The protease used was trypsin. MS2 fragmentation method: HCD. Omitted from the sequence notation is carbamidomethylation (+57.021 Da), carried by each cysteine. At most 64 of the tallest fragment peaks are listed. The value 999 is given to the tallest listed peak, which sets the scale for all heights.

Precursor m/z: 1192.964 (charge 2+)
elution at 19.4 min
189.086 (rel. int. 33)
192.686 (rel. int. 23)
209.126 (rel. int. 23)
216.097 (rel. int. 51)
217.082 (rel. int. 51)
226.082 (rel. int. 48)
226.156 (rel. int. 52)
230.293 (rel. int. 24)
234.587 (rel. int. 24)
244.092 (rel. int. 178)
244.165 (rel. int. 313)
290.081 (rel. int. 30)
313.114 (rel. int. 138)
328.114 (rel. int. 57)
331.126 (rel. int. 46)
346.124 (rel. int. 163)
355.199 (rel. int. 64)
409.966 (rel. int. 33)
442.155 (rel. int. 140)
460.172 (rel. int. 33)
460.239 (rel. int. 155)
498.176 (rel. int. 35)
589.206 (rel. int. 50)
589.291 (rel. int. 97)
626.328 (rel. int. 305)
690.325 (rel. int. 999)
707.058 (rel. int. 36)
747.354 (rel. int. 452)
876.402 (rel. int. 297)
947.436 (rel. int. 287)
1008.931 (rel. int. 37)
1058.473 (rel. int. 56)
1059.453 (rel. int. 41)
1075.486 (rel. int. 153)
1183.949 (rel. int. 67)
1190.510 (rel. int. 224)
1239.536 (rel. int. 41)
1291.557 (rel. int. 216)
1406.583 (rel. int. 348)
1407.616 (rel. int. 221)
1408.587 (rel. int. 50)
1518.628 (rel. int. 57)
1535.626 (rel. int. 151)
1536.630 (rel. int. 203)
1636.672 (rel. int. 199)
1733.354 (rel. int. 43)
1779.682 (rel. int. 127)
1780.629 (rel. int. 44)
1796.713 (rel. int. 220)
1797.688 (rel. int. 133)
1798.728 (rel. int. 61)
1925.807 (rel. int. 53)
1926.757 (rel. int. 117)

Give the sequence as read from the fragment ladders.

For the precursor at m/z 1192.964 in charge state 2+, the neutral mass is 2383.913 Da.

The y-ion series, read from the C-terminus, with a start of 19.018 (water plus a proton):
y2 244.165: +225.147 = perhaps K + P (order unknown)
y4 460.239: +216.074 = perhaps D + T, or E + S (order unknown)
y5 589.291: +129.052 = E
y6 690.325: +101.034 = T
y7 747.354: +57.029 = G
y8 876.402: +129.048 = E
y9 947.436: +71.034 = A
y10 1075.486: +128.050 = Q
y11 1190.510: +115.024 = D
y12 1291.557: +101.047 = T
y13 1406.583: +115.026 = D
y14 1535.626: +129.043 = E
y15 1636.672: +101.046 = T
y16 1796.713: +160.041 = C(+57.02)
Delta (MH+ - last y): 588.21 = an open gap

The b series is read from the N-terminus and starts from a proton (1.007):
b2 244.092: +243.085 = perhaps D + Q, or E + N, or G + W (order unknown)
b3 331.126: +87.034 = S
b4 460.172: +129.046 = E
b5 589.206: +129.034 = E

From these steps alone: {243.085}SEECTEDTDQAEGTE{216.074}{225.147}.

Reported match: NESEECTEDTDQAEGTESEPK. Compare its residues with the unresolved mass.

The gap of 243.085 is NE, calculated 243.086.
The gap of 216.074 is SE, calculated 216.075.
The gap of 225.147 is PK, calculated 225.148.
The whole peptide comes to 2383.908 Da, against 2383.913 measured.

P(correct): 99%
Peak annotations:
- y6, 690.325
- y7, 747.354
- y13, 1406.583
- y2, 244.165
- y8, 876.402
- y9, 947.436
- y11, 1190.510
- y16, 1796.713
- y12, 1291.557
- y14 iso1, 1536.630
- y15, 1636.672
- b2, 244.092
- internal-ESE, 346.124
- y4, 460.239
- y10, 1075.486
- y14, 1535.626
- b4-18, 442.155
- b3-18, 313.114
- y16-17, 1779.682
- y5, 589.291
- parent-18^2+, 1183.949
- y3-18, 355.199
- y14-17, 1518.628
- internal-ESE-18, 328.114
- y10-17, 1058.473
- y2-18, 226.156
- internal-ES, 217.082
- a2, 216.097
- b5, 589.206
- b2-18, 226.082
- b3, 331.126
- internal-ES-28, 189.086
- b4, 460.172
- internal-EC, 290.081